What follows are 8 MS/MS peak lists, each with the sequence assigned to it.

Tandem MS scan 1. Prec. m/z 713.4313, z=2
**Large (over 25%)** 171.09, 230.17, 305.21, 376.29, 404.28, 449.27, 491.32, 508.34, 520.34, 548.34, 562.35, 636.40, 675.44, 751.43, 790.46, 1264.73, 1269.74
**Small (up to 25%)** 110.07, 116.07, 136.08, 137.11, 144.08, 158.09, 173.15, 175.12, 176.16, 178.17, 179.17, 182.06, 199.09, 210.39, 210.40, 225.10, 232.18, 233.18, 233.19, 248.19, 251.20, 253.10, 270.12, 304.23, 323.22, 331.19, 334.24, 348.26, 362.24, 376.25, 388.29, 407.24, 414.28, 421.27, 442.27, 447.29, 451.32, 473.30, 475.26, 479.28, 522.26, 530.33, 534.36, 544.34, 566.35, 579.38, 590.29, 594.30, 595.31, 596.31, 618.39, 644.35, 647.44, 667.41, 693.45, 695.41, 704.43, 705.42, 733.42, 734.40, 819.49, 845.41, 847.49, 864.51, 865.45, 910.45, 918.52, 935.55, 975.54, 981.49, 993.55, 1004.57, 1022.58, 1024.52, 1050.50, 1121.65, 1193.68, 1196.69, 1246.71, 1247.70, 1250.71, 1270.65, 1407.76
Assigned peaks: y4 (636.40) | y5 (751.43) | b1 (404.28) | b5 (790.46) | b3 (562.35) | cleaved tag (305.21) | y2 (508.34) | b4 (675.44) | a1 (376.29) | b2 (491.32) | y8 (1022.58) | y1 (451.32) | y6 (864.51) | b6 (847.49) | y3 (579.38) | a3 (534.36) | a4 (647.44) | b7 (918.52) | b3-H2O (544.34) | y7 (935.55) | b8 (975.54) | b2-H2O (473.30) | y8-H2O (1004.57) | y5-NH3 (734.40) | y4-H2O (618.39) | precursor-H2O++ (704.43) | a6 (819.49)
Candidate sequences:
- [TMTpro]-VSAIN[Deamidated]GAGK[TMTpro] (0.99)
Calculated mass: 1424.8484 Da
Source protein: Titin (TTN, Q8WZ42)
Location: 29255-29263
Organism: Homo sapiens

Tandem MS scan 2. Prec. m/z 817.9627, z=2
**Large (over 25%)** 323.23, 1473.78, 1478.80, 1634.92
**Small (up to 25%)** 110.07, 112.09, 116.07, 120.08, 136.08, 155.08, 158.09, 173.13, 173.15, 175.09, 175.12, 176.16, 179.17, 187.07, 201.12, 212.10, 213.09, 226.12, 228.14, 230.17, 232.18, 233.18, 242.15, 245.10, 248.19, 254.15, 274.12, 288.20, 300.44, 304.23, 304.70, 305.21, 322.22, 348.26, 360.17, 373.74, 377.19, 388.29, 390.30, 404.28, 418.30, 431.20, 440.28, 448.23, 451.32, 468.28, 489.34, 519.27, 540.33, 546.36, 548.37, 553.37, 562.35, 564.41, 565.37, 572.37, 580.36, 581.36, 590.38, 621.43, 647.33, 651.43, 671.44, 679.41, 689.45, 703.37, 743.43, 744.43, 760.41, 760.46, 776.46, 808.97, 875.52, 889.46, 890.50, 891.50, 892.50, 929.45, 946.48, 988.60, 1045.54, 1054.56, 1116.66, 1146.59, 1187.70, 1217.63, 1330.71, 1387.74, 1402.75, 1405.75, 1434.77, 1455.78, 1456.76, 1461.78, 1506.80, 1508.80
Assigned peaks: precursor (1634.92) | cleaved tag (305.21) | b1 (418.30) | y1 (175.12) | y11 (1217.63) | y6 (760.41) | y10 (1146.59) | a1 (390.30) | b6 (875.52) | y8 (946.48) | b2 (489.34) | b4 (689.45) | b3 (590.38) | y9 (1045.54) | y2-NH3 (360.17) | y5 (647.33) | y3 (448.23) | immonium R-NH3 (112.09) | y4 (519.27) | y1-NH3 (158.09) | b3-H2O (572.37) | b7 (988.60) | y3-NH3 (431.20) | precursor-H2O++ (808.97) | b8 (1116.66) | b4-H2O (671.44) | b9 (1187.70) | y7 (889.46) | y2 (377.19) | y8-NH3 (929.45)
Candidate sequences:
- [TMTpro]-LATVGELQAAW[Oxidation]R (0.90)
Calculated mass: 1633.9112 Da
Source protein: Versican core protein (VCAN, P13611)
Location: 277-288
Organism: Homo sapiens

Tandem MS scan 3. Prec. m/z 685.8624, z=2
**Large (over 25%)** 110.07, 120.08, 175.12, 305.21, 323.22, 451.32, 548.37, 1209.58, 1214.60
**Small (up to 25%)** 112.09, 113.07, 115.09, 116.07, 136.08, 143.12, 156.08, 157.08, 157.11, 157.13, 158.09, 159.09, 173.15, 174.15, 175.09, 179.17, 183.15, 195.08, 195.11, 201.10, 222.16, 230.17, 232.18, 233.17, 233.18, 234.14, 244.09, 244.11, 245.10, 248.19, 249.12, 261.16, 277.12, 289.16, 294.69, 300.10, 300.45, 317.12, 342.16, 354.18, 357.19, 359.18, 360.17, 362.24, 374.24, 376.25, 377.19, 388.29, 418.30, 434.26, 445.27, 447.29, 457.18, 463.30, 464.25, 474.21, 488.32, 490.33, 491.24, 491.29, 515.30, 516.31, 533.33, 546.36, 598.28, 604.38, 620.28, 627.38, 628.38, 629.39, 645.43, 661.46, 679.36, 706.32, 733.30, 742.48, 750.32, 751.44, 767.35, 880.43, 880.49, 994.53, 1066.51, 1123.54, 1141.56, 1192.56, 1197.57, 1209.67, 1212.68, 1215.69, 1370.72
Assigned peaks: immonium F (120.08) | y1 (175.12) | cleaved tag (305.21) | y3 (491.24) | b1 (491.29) | b2 (604.38) | precursor (1370.72) | y1-NH3 (158.09) | y3-NH3 (474.21) | y6 (880.43) | immonium W (159.09) | b3 (751.44) | a1 (463.30) | y2-NH3 (360.17) | immonium R-NH3 (112.09) | y2 (377.19) | b4 (880.49) | y2-H2O (359.18) | y5 (767.35) | y5-NH3 (750.32) | y4 (620.28) | b5 (994.53) | y1-H2O (157.11)
Candidate sequences:
- [TMTpro]-WIFENW[Oxidation]R (0.90)
Calculated mass: 1369.7104 Da
Source protein: Xin actin-binding repeat-containing protein 1 (XIRP1, Q702N8)
Location: 96-102
Organism: Homo sapiens

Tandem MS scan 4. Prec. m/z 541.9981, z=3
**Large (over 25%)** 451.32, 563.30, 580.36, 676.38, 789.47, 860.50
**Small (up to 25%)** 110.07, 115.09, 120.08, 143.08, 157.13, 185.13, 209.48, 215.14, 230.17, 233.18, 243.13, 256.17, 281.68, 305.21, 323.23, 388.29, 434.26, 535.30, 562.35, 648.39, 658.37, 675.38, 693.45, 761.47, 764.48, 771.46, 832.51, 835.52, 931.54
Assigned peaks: b3 (676.38) | b4 (789.47) | b2 (563.30) | y2 (580.36) | y1 (451.32) | b5 (860.50) | b6 (931.54) | y3 (693.45) | internal LA-CO (157.13) | a3 (648.39) | y2-H2O (562.35) | b1 (434.26) | y4 (764.48) | cleaved tag (305.21) | internal LA (185.13) | internal EI-CO (215.14) | y2-H2O++ (281.68) | b3-H2O (658.37) | a2 (535.30) | y5 (835.52) | internal EI (243.13) | a4 (761.47) | internal LAA (256.17) | b4-H2O (771.46) | internal AA-CO (115.09) | internal AA (143.08) | a5 (832.51)
Candidate sequences:
- [TMTpro]-Q[Deamidated]EILAALEK[TMTpro] (0.99)
Calculated mass: 1622.9740 Da
Source protein: Prosaposin (PSAP, P07602)
Location: 430-438
Organism: Homo sapiens

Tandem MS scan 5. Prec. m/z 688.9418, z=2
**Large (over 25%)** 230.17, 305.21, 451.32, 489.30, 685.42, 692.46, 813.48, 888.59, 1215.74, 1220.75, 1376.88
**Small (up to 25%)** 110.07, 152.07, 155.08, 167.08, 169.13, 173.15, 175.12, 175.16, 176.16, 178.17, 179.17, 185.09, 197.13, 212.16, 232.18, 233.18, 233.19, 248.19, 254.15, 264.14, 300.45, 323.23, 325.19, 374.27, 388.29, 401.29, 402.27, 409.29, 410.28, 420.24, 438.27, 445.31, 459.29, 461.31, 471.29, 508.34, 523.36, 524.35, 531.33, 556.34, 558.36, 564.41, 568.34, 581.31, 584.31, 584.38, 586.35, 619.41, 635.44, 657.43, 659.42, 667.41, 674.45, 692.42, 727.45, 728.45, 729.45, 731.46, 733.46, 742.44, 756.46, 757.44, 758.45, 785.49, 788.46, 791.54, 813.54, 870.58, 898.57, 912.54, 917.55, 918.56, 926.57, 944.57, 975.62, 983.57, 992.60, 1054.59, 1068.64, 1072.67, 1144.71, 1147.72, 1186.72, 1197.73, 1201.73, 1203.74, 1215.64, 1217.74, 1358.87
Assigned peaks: precursor (1376.88) | y6 (888.59) | y1 (451.32) | b2 (489.30) | y4 (692.46) | cleaved tag (305.21) | b6 (813.48) | b4 (685.42) | y2 (564.41) | b5 (742.44) | a4 (657.43) | a2 (461.31) | b7 (926.57) | y3 (635.44) | a6 (785.49) | y7 (975.62) | b2-H2O (471.29) | internal PVGA (325.19) | y5 (791.54) | a1 (374.27) | internal PVG (254.15) | internal PVGAL (438.27) | a7 (898.57) | b3-H2O (568.34) | a3 (558.36) | b1 (402.27) | y4-H2O (674.45) | b3 (586.35) | b4-H2O (667.41)
Candidate sequences:
- [TMTpro]-PSPVGALK[TMTpro] (0.98)
Calculated mass: 1375.8684 Da

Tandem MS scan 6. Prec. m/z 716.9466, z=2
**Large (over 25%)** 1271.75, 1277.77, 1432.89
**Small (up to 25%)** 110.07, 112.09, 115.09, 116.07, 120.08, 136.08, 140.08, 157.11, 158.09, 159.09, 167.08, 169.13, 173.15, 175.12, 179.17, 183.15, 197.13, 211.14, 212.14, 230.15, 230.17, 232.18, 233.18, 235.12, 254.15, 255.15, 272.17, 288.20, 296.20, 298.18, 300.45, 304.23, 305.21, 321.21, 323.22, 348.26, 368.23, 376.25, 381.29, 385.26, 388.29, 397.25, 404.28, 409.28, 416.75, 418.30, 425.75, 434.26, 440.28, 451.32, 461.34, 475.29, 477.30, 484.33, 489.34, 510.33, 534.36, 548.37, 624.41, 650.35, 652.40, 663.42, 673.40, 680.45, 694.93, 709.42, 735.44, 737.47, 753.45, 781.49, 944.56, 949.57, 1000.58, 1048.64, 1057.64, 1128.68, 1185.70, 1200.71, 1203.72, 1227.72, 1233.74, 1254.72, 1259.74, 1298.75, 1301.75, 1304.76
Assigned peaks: precursor (1432.89) | b4 (753.45) | y2-NH3 (255.15) | b1 (376.25) | y2 (272.17) | y1 (175.12) | y9 (1057.64) | y6 (680.45) | internal PVV (296.20) | cleaved tag (305.21) | b3 (652.40) | y8 (944.56) | b2 (489.34) | b6 (949.57) | a1 (348.26) | immonium Y (136.08) | b4-H2O (735.44) | y3-NH3 (368.23) | y3 (385.26) | b7 (1048.64) | y7 (781.49) | internal PVVL (409.28) | immonium R-NH3 (112.09) | y1-NH3 (158.09) | y4 (484.33) | internal TPVV (397.25) | y6-NH3 (663.42) | a2 (461.34) | internal TPV (298.18) | a3 (624.41) | y1-H2O (157.11)
Candidate sequences:
- [TMTpro]-ALYTPVVLPR (0.99)
Calculated mass: 1431.8774 Da
Source protein: Angiotensinogen (AGT, P01019)
Location: 219-228
Organism: Homo sapiens
Peptide ends: one end was not made by the enzyme

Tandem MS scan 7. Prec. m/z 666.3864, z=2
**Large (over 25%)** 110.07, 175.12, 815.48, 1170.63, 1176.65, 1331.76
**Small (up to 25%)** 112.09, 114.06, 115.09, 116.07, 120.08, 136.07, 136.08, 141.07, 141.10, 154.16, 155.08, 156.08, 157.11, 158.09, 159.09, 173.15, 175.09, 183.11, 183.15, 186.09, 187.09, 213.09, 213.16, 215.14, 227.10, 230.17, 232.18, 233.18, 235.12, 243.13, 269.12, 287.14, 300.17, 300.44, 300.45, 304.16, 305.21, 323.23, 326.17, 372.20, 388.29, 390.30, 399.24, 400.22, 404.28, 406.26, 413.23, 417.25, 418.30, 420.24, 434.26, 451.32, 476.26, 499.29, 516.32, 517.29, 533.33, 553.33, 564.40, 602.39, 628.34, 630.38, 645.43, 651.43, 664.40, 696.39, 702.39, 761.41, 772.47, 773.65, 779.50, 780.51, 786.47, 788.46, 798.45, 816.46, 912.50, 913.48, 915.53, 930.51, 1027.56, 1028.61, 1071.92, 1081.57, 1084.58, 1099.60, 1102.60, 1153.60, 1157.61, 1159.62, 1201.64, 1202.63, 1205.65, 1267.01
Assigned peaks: y1 (175.12) | y6 (815.48) | precursor (1331.76) | b3 (630.38) | immonium W (159.09) | b4 (816.46) | b2 (517.29) | cleaved tag (305.21) | b5 (915.53) | y1-NH3 (158.09) | y3 (417.25) | y3-NH3 (400.22) | y5 (702.39) | y3-H2O (399.24) | immonium R-NH3 (112.09) | a4 (788.46) | y4 (516.32) | y2 (304.16) | y2-NH3 (287.14) | b4-H2O (798.45) | a3 (602.39) | y7 (930.51) | y1-H2O (157.11) | b2-H2O (499.29) | y7-H2O (912.50) | y7-NH3 (913.48) | b6 (1028.61)
Candidate sequences:
- [TMTpro]-PDLWVLER (0.99)
Calculated mass: 1330.7570 Da

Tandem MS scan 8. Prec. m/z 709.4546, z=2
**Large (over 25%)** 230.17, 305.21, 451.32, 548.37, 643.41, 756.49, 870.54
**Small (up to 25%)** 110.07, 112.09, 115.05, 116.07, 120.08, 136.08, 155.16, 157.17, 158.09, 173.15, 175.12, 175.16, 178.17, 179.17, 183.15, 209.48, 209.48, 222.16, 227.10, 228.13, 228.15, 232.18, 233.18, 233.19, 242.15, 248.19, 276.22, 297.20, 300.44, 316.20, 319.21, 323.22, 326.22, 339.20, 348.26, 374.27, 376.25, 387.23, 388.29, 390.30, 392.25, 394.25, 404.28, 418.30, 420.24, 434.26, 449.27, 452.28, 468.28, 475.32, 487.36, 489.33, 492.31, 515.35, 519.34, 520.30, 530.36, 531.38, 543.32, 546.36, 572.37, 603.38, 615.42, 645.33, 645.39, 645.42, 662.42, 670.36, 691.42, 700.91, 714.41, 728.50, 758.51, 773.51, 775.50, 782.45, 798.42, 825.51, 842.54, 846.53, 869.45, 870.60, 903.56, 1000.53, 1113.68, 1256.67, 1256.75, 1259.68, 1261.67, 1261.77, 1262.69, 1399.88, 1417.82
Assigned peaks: y2 (548.37) | b6 (870.54) | cleaved tag (305.21) | b4 (643.41) | y1 (451.32) | b5 (756.49) | b2 (515.35) | b3 (572.37) | y3 (662.42) | a2 (487.36) | a4 (615.42) | y6 (903.56) | y4 (775.50) | a6 (842.54) | a5 (728.50) | a1 (374.27) | y3-NH3 (645.39) | y5 (846.53) | internal LN (228.13) | internal IGA (242.15) | y6++ (452.28) | y2-H2O (530.36)
Candidate sequences:
- [TMTpro]-PIGALNPK[TMTpro] (0.99)
Calculated mass: 1416.8950 Da

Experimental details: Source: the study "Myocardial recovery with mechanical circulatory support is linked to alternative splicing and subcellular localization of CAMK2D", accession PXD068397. Species: Homo sapiens. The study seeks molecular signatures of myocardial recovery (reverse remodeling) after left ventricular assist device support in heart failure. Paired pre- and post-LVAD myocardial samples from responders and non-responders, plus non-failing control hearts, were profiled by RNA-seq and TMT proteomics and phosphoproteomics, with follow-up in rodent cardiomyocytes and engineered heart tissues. The proteins were cleaved with trypsin. Tandem mass spectra were obtained on Q Exactive HF-X. Note that fragments of known charge are reported as if singly charged.